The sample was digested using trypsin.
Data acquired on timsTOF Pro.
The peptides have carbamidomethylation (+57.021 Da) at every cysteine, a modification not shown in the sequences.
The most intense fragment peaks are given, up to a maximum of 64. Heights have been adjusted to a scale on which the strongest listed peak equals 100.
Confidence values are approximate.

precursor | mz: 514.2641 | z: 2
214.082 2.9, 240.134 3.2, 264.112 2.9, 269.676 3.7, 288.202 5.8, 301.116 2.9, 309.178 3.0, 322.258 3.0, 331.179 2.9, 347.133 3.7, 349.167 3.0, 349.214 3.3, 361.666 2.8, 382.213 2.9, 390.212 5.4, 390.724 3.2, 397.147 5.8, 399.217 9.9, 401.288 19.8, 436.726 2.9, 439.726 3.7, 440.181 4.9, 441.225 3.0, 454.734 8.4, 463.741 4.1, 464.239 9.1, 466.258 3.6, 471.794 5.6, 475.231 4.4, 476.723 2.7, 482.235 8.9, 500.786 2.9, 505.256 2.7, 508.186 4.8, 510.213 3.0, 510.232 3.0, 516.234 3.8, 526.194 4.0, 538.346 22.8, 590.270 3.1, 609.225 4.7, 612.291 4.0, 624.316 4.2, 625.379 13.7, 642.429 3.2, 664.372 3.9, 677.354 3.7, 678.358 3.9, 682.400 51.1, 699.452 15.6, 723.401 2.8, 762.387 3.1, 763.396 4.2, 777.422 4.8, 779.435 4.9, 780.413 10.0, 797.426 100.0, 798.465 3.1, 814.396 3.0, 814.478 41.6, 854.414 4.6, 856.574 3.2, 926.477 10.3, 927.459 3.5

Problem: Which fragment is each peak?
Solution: 269.676 = y4(2+), 288.202 = y2, 390.212 = y7-18(2+), 397.147 = int DGSH, 399.217 = y7(2+), 401.288 = y3, 454.734 = y8-18(2+), 463.741 = y8(2+), 505.256 = parent-18(2+), 538.346 = y4, 609.225 = b6-18, 625.379 = y5, 682.400 = y6, 797.426 = y7, 926.477 = y8

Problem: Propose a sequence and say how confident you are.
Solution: TEDGSHLLR
Probability: 0.99